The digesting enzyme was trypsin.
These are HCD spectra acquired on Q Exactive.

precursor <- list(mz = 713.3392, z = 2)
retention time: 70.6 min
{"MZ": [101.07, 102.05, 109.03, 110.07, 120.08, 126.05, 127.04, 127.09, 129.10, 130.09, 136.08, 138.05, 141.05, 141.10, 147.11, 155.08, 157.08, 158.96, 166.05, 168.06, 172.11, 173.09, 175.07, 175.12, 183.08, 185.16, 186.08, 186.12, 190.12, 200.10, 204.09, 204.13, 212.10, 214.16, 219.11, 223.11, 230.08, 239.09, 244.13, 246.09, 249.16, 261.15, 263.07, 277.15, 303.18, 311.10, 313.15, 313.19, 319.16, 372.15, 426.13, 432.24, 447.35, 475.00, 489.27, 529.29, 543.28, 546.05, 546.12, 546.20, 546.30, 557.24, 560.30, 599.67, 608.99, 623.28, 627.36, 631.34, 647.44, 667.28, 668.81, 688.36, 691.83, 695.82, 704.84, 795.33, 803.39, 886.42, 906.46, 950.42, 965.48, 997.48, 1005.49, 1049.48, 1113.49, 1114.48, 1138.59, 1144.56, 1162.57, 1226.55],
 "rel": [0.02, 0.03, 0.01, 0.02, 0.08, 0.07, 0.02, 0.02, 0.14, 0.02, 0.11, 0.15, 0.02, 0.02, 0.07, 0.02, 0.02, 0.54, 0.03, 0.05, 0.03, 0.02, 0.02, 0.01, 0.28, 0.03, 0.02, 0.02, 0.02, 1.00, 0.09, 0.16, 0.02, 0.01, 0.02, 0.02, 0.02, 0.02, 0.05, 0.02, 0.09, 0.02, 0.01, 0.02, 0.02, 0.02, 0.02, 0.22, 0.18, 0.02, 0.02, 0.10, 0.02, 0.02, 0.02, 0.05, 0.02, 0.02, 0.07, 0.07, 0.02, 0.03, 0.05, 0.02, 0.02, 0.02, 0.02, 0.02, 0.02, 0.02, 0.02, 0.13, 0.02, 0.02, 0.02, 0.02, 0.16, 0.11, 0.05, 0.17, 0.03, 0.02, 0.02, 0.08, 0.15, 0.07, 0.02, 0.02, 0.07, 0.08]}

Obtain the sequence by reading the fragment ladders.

The neutral mass of the precursor (m/z 713.3392, 2+) is 1424.664 Da.

y series (read from the C-terminus; start 19.018, water plus a proton):
y1 147.11: +128.09 = K
y2 204.13: +57.02 = G
y3 319.16: +115.03 = D
y4 432.24: +113.08 = L/I
y5 560.30: +128.06 = Q
y6 631.34: +71.04 = A
y7 688.36: +57.02 = G
y8 803.39: +115.03 = D
y9 950.42: +147.03 = M(+15.99)
y10 1113.49: +163.07 = Y
Taking the last y ion from MH+ leaves 312.18 = an unread stretch

Starting from a proton (1.007), the b series reads from the N-terminus:
b2 200.10: +199.09 = a gap consistent with A + Q
b3 313.19: +113.09 = L/I
b5 623.28: +310.09 = a gap consistent with M(+15.99) + Y
b7 795.33: +172.05 = a gap consistent with D + G

That gives [199.09]LYM(ox)DGAQLDGK; these steps do not settle the rest. I and L are not distinguished.

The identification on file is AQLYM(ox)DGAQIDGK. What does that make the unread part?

199.09: AQ, 199.096 by calculation
Whole peptide: calculated 1424.661 Da, measured 1424.664.

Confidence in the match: very strong
Peak identities:
101.07 → imm(Q)
129.10 → y1-H2O
130.09 → y1-NH3
136.08 → imm(Y)
147.11 → y1
172.11 → a2
183.08 → b2-NH3
186.12 → y2-H2O
200.10 → b2
204.13 → y2
249.16 → int. LY-CO
263.07 → int. M(ox)D
277.15 → int. LY
311.10 → int. YM(ox)
313.19 → b3
319.16 → y3
372.15 → int. DGAQ
426.13 → int. YM(ox)D
432.24 → y4
543.28 → y5-NH3
557.24 → y10++
560.30 → y5
623.28 → b5
631.34 → y6
668.81 → y12-H2O++
688.36 → y7
795.33 → b7
803.39 → y8
886.42 → y9-CH4SO
950.42 → y9
1049.48 → y10-CH4SO
1113.49 → y10
1162.57 → y11-CH4SO